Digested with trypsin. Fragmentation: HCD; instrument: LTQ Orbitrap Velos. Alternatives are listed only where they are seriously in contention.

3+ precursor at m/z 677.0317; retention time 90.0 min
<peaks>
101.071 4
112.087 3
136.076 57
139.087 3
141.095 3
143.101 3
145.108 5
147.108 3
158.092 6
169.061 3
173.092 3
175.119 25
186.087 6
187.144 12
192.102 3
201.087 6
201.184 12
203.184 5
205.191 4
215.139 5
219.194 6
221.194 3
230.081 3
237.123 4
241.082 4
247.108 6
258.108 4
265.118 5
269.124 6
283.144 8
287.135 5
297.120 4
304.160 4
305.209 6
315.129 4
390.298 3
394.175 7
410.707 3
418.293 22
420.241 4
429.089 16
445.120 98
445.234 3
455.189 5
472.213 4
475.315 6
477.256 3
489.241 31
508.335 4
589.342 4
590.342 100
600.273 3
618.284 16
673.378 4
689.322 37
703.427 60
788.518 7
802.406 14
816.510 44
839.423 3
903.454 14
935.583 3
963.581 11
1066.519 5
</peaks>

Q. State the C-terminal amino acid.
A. Residue: arginine (R).

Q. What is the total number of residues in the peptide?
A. Length: 15 residues.

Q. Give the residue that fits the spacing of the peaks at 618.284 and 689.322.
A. Difference 71.038, in line with alanine (A) (residue mass 71.037).

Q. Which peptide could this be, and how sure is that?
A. (itraq8)-LGDLLFYTIAEGQER (prob. 0.99)

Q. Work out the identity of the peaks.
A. b3 (590.342), b4 (703.427), Imm-Y (136.076), b5 (816.510), y6 (689.322), y4 (489.241), y1 (175.119), b1 (418.293), y5 (618.284), y7 (802.406), y8 (903.454), int. TI-CO (187.144), b6 (963.581), a5 (788.518), tag ion (305.209), y1-NH3 (158.092), int. YT-H2O (247.108), b2 (475.315), int. AE (201.087), int. GQ (186.087), int. TI (215.139), y9 (1066.519), y2-NH3 (287.135), int. YT (265.118), int. QE (258.108), y4-NH3 (472.213), int. YT-CO (237.123), int. EGQ-H2O (297.120), int. EGQ (315.129), y2 (304.160), Imm-Q (101.071), a6 (935.583), Imm-R-NH3 (112.087), y5-H2O (600.273), int. AE-CO (173.092), a1 (390.298)